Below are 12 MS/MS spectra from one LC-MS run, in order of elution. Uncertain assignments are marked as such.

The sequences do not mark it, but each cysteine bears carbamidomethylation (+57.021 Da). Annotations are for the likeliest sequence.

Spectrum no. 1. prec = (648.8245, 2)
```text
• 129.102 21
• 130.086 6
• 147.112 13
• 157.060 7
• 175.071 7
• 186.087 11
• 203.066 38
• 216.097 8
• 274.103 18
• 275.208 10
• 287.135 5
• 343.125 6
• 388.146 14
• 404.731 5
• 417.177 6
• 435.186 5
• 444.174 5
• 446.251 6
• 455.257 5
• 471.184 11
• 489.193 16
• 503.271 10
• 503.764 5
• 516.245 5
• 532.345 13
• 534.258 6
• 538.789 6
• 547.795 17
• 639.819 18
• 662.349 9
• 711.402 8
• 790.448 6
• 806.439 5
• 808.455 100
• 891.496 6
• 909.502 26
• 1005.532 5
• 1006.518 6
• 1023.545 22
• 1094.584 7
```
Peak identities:
y1-H2O	129.10
y1-NH3	130.09
y1	147.11
a2	175.07
internal-AN	186.09
b2	203.07
internal-NT	216.10
b3	274.10
y2	275.21
internal-ANT	287.14
b4	388.15
y7++	404.73
internal-TP[+15.9949]YG	435.19
y8-H2O++	446.25
y8++	455.26
b5-H2O	471.18
b5	489.19
y9-H2O++	503.27
y9-NH3++	503.76
y5	532.35
internal-P[+15.9949]YGTV	534.26
y10-H2O++	538.79
y10++	547.80
precursor-H2O++	639.82
internal-P[+15.9949]YGTVK	662.35
y7-H2O	790.45
y7	808.46
y8-H2O	891.50
y8	909.50
y9-H2O	1005.53
y9-NH3	1006.52
y9	1023.55
y10	1094.58
Plausible peptides:
  SDANTP[+15.9949]YGTVKK (0.55)
  none of these (0.45)

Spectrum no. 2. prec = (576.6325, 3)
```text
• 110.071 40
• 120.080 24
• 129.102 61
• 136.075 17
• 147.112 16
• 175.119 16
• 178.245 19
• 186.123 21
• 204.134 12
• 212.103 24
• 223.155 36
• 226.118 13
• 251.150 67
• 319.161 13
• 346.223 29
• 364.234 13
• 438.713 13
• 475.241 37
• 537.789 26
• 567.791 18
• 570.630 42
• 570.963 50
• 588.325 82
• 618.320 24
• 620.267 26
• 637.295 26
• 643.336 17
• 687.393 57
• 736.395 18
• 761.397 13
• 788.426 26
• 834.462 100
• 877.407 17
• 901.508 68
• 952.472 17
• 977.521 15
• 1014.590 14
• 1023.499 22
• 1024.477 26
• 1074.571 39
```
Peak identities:
immonium H	110.07
immonium F	120.08
immonium Y	136.08
y1	175.12
internal-GK	186.12
internal-PN	212.10
internal-LH-CO	223.16
internal-LH	251.15
b8-H2O++	438.71
y3	475.24
y8++	537.79
precursor-H2O+++	570.63
precursor-NH3+++	570.96
y4	588.33
b11-H2O++	618.32
b6-NH3	637.30
y10++	643.34
y5	687.39
y6	834.46
b8-NH3	877.41
y7	977.52
b9-NH3	1024.48
y8	1074.57
Plausible peptides:
  QEGKPNPE[+14.0157]FVLHYR (0.90)

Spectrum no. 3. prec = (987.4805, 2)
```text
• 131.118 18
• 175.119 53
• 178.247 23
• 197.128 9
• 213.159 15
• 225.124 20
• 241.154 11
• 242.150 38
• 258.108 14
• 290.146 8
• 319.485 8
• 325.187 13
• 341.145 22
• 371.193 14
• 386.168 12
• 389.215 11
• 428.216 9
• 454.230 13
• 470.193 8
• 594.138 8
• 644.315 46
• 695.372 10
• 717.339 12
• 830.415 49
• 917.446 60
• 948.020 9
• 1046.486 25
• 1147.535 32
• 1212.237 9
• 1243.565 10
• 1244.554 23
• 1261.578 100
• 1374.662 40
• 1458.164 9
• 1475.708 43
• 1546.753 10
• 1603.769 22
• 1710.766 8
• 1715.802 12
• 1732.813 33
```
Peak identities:
y1	175.12
b2-NH3	225.12
b2	242.15
internal-QE	258.11
y2	290.15
b3	371.19
internal-QEGA	386.17
y3	389.22
b4	428.22
y5-H2O	644.32
b7-H2O	695.37
y7	830.42
y8	917.45
y9	1046.49
y10	1147.54
y11-H2O	1243.57
y11-NH3	1244.55
y11	1261.58
y12	1374.66
y13	1475.71
y14	1546.75
y15	1603.77
y16	1732.81
Plausible peptides:
  IQEGATINTESPAW[+15.9949]AVDR (0.65)
  IQEGATINTESP[+15.9949]AWAVDR (0.05)
  none of these (0.30)
Localization is not certain.

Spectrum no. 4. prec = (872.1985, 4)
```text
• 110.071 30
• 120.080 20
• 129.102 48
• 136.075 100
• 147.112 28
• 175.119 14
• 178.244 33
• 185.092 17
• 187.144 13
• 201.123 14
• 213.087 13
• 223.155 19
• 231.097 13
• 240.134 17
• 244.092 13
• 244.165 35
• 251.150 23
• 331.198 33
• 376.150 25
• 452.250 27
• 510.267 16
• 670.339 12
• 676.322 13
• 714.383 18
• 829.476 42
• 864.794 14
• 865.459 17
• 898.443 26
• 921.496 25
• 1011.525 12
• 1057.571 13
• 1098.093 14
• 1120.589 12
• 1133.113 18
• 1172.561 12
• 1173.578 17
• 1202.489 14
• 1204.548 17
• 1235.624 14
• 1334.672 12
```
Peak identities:
immonium H	110.07
immonium F	120.08
y1-H2O	129.10
immonium Y	136.08
y1	147.11
internal-SP	185.09
internal-LS	201.12
b2-H2O	213.09
b2	231.10
y2	244.17
y3	331.20
b3-H2O	376.15
y8	829.48
y10	1120.59
b20-H2O++	1173.58
y11	1235.62
Plausible peptides:
  ETYIQYHQVIEKDGKFGIVDYQGNTILSPK with an M+2 precursor (0.70)
  ETYIQYHQ[+0.9840]VIEKDGKFGIVDYQGNTILSPK with an M+1 precursor (0.10)
  ETYIQ[+0.9840]YHQVIEKDGKFGIVDYQGNTILSPK with an M+1 precursor (0.10)
The extra dalton could be deamidation or an isotope peak.

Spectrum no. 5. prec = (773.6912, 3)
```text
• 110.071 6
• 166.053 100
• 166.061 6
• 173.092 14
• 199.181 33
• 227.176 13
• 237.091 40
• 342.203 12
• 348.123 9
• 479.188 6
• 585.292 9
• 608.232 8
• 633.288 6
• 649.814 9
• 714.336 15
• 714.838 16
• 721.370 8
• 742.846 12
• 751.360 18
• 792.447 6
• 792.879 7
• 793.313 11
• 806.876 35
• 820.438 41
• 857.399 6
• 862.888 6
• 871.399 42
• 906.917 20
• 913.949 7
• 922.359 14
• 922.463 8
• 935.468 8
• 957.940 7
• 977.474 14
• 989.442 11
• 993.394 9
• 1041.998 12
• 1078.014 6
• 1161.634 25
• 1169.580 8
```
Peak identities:
immonium H	110.07
y1	166.05
y2-CH4SO	173.09
a2	199.18
b2	227.18
y2	237.09
b3	342.20
y3-H2O	348.12
internal-PHDE	479.19
internal-PHDEE	608.23
internal-PPLHEF	721.37
b17++	977.47
y17++	989.44
b18++	1042.00
b10	1161.63
Plausible peptides:
  LLDPPLHEFVPHDEEGQEAM[+15.9949] (0.90)

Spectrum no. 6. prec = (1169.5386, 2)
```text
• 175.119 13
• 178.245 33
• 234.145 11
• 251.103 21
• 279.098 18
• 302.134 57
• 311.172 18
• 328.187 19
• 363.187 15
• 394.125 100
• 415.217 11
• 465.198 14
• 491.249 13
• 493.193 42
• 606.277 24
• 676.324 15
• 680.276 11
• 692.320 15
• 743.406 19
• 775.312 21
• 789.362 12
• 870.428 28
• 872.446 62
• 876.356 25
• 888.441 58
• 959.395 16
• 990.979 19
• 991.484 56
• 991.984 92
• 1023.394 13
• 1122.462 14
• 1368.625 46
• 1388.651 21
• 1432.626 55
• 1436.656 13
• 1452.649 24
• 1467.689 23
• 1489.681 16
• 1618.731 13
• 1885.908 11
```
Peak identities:
a2	251.10
b2	279.10
internal-NVP	311.17
internal-DVL	328.19
y3	363.19
b3	394.13
a4	465.20
y4	491.25
b4	493.19
b5	606.28
y6	692.32
y8-H2O	870.43
y8	888.44
y14	1489.68
y15	1618.73
Plausible peptides:
  DYDVLIEGN[+0.9840]TDNVPVNSQSEK with an M+1 precursor (0.50)
  DYDVLIEGNTDN[+0.9840]VPVNSQSEK with an M+1 precursor (0.40)

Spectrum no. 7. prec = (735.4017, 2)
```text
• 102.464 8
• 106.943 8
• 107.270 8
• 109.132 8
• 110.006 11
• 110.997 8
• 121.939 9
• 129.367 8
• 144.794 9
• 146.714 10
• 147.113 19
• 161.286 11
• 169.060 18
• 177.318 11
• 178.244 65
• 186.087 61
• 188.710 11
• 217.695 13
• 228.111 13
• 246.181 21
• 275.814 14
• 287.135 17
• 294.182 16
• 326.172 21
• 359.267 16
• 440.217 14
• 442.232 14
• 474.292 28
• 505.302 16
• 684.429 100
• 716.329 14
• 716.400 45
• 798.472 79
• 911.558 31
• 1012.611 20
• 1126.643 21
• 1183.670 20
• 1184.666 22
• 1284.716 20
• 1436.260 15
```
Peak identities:
y1	147.11
b2-NH3	169.06
b2	186.09
y2	246.18
b3	287.14
internal-PLD	326.17
y3	359.27
internal-NPLD	440.22
y4	474.29
y6	684.43
y7	798.47
y8	911.56
y9	1012.61
y10	1126.64
y11	1183.67
y11 isotope	1184.67
y12	1284.72
Plausible peptides:
  GQTGNTLNPLDIVK (0.99)

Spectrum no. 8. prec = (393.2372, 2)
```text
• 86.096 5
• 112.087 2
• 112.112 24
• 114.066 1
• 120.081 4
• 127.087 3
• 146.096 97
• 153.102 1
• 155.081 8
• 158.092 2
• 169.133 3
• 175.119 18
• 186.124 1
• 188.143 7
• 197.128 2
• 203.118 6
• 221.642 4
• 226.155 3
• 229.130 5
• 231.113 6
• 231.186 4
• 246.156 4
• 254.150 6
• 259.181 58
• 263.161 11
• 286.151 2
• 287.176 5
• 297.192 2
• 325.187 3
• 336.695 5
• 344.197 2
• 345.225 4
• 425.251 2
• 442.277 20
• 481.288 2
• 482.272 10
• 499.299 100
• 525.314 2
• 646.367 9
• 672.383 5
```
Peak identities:
immonium L/I	86.10
immonium R-NH3	112.09
a1	112.11
immonium F	120.08
internal-GP-CO	127.09
internal-GP	155.08
y1-NH3	158.09
internal-PV-CO	169.13
y1	175.12
internal-PV	197.13
y4++	221.64
y2-NH3	229.13
y2	246.16
internal-GPV	254.15
a2	259.18
b2	287.18
internal-GPVA	325.19
b3	344.20
y3	345.23
y4-NH3	425.25
y4	442.28
y5-NH3	482.27
y5	499.30
y6	646.37
Plausible peptides:
  [+26.0157]-IFGPVAR (0.75)
  none of these (0.25)

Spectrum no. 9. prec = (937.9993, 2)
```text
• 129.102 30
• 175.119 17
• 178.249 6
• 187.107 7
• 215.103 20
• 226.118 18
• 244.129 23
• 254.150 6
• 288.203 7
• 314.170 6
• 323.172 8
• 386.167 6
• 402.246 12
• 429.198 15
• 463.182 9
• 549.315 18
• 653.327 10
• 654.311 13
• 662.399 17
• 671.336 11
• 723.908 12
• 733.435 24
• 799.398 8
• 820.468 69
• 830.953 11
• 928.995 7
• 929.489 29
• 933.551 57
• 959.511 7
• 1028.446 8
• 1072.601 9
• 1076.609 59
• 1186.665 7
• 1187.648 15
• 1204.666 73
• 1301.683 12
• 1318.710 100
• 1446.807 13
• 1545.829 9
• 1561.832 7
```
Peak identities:
y1	175.12
a2	187.11
b2	215.10
internal-DK	244.13
y2	288.20
b3	314.17
internal-NQE[+14.0157]	386.17
y3	402.25
b4	429.20
y4	549.32
b6-H2O	653.33
b6-NH3	654.31
y5	662.40
b6	671.34
y12++	723.91
y6	733.44
b7	799.40
y7	820.47
y14++	830.95
precursor-H2O++	929.00
precursor-NH3++	929.49
y8	933.55
y9	1076.61
y10-H2O	1186.67
y10-NH3	1187.65
y10	1204.67
y11-NH3	1301.68
y11	1318.71
y12	1446.81
y13	1561.83
Plausible peptides:
  VDVDKNQE[+14.0157]LSALFNIR (0.90)

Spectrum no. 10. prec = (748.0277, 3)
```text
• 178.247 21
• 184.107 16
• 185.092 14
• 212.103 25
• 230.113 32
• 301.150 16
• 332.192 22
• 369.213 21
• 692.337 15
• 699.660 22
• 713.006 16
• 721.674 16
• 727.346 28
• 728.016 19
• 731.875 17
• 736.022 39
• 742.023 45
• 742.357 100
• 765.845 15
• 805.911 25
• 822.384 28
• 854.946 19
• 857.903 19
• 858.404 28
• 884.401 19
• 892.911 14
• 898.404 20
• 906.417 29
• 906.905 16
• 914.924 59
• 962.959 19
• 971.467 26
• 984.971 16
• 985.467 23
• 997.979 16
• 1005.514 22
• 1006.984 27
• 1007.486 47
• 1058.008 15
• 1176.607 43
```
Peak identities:
b2-H2O	212.10
b2	230.11
b3	301.15
y3	332.19
y6	692.34
precursor-H2O+++	742.02
precursor-NH3+++	742.36
y14++	765.85
y15++	822.38
y16++	857.90
y16++ isotope	858.40
y17-NH3++	906.42
y17++	914.92
y18-NH3++	962.96
y18++	971.47
y19-H2O++	997.98
y19++	1006.98
y19++ isotope	1007.49
Plausible peptides:
  QTAINAIGTALTIEDCTVNAK and a calcium ion in place of two protons (+37.947 Da), position not fixed by the fragments (0.40)
  none of these (0.60)

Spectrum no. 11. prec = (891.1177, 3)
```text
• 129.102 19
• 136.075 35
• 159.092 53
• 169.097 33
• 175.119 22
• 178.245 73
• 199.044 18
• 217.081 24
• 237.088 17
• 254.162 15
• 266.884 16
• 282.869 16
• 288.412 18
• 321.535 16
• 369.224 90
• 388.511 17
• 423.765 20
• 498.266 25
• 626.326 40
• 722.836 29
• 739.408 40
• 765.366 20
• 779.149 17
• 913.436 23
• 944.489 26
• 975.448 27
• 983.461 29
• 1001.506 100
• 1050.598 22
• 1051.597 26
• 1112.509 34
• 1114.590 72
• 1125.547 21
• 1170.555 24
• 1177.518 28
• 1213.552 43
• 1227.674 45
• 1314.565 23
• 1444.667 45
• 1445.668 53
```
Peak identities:
immonium W	159.09
y13++	722.84
b14-NH3++	739.41
b8	944.49
y8	975.45
b9	1001.51
b10-CH4SO	1050.60
b10-CH4SO isotope	1051.60
b10	1114.59
y10	1177.52
b11	1227.67
y13	1444.67
y13 isotope	1445.67
Plausible peptides:
  M[+15.9949]REEIVGLGIIPAVSDWKNDNAN[+0.9840]L (0.35)
  M[+15.9949]REEIVGLGIIPAVSDWKN[+0.9840]DNANL (0.25)
  M[+15.9949]REEIVGLGIIPAVSDWKNDN[+0.9840]ANL (0.25)
  none of these (0.15)
Localization is not certain.

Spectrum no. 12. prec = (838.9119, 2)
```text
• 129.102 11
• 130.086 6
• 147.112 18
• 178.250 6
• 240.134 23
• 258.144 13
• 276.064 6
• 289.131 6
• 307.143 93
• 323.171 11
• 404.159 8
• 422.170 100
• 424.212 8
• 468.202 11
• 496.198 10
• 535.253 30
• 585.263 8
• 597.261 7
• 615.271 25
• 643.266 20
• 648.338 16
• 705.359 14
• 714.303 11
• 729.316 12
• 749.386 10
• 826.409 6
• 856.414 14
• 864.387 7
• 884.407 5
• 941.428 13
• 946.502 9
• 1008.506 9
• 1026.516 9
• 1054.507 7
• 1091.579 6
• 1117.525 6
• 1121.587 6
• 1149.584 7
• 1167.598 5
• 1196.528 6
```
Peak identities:
y1-H2O	129.10
y1-NH3	130.09
y1	147.11
b3-H2O	240.13
b3	258.14
internal-DC	276.06
y2-H2O	289.13
y2	307.14
y3-H2O	404.16
y3	422.17
a5	468.20
b5	496.20
y4	535.25
a6	615.27
b6	643.27
y5	648.34
b7	714.30
y6	749.39
Plausible peptides:
  GSIVDFATLTLIDCK plus an aluminium ion in place of three protons (+23.958 Da), site not determined (0.90)

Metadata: The sample comes from Prevotella intermedia ATCC 25611 = DSM 20706. Conditions of this sample: strain: ATCC 25611. The proteins had been digested by trypsin. Instrument of acquisition: Orbitrap Fusion Lumos.